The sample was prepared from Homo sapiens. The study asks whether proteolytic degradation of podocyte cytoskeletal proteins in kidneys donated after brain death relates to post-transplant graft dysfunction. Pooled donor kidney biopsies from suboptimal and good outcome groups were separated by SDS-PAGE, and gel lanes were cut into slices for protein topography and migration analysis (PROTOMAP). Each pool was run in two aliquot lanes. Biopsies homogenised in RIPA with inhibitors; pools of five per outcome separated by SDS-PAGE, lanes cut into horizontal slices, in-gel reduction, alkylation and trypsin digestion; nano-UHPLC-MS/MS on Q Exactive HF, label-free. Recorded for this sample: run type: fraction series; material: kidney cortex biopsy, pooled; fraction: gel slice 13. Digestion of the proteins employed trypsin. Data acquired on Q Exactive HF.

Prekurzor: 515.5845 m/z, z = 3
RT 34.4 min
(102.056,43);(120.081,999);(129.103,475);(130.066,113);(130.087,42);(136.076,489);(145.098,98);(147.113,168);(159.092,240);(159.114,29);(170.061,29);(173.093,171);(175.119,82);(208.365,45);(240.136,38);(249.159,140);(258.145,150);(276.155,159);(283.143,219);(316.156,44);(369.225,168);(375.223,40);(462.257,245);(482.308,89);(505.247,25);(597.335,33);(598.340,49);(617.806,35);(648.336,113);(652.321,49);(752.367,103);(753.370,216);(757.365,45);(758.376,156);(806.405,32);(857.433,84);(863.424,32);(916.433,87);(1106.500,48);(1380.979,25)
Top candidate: FYKNEGGTWSVEK
Confidence: 0.99
Mods: none
Molecular formula: C71H101N17O22
Theoretical neutral mass: 1543.7307 Da
Precursor error: +0.6 ppm
Intensity explained: 68%
Protein: Methanethiol oxidase (SELENBP1, Q13228)
Protein positions: 277-289
Organism: Homo sapiens
Order not fixed by the main ion series: F1-Y2, N4-E5, G7-T8
Marked peaks: 120.081 [imm(F)], 136.076 [imm(Y)], 129.103 [y1-H2O], 462.257 [y4], 159.092 [imm(W)], 283.143 [a2], 147.113 [y1], 276.155 [y2], 258.145 [y2-H2O], 648.336 [y5], 130.066 [y2-NH3 2+], 1106.500 [y10], 316.156 [y5-NH3 2+], 102.056 [imm(E)], 130.087 [y1-NH3], 375.223 [y3], 617.806 [y11 2+], 863.424 [y8], 806.405 [y7]
Likely co-fragmented peptide: TAVC(cam)DIPPR (2+, m/z 514.76): 173.093 [b2], 175.119 [y1], 369.225 [y3], 482.308 [y4], 597.335 [y5], 757.365 [y6]